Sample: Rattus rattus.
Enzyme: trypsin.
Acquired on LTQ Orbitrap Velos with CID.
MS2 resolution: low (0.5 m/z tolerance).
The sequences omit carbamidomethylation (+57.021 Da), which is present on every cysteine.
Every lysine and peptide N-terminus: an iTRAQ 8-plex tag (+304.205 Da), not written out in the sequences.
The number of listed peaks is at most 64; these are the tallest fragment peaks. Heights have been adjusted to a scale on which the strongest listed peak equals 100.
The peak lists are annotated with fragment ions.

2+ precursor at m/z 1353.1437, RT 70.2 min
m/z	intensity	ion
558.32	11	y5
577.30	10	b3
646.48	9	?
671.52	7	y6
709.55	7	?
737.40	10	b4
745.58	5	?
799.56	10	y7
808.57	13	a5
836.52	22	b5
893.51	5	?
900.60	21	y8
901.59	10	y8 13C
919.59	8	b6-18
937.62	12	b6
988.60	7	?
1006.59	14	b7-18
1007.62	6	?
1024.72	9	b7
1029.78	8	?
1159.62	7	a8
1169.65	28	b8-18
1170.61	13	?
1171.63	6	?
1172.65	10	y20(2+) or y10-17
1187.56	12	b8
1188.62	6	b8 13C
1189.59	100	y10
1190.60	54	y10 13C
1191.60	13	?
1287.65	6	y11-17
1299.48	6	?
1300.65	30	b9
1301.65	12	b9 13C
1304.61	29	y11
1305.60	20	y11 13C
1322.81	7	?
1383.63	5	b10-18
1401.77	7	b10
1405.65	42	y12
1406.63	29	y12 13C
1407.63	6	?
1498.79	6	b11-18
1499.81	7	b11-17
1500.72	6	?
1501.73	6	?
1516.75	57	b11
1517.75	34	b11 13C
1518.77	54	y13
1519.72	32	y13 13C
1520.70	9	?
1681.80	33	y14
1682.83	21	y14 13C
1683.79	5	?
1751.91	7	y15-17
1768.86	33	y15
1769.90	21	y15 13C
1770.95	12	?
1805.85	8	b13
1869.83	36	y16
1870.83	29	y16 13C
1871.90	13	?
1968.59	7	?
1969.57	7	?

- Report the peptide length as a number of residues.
  It contains 21 residues.

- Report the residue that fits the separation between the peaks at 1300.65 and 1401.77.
  The gap equals 101.12 and corresponds to threonine (T), which has a residue mass of 101.05.

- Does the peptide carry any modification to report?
  Nope.

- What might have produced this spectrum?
  GTNCVTSYLTDCETQLSQAPR
Match confidence: 99%
Could also be: none close

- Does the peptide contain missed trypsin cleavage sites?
  Missed cleavages: none.

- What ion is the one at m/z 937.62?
  The identity of the m/z 937.62 peak is b6: the first 6 residues (GTNCVT), charge 1+.

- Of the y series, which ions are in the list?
  y5, y6, y7, y8, y10, y11, y12, y13, y14, y15 and y16.

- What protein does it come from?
  Fatty-acid amide hydrolase 1 (Faah, P97612, Rattus norvegicus), residues 110 to 130.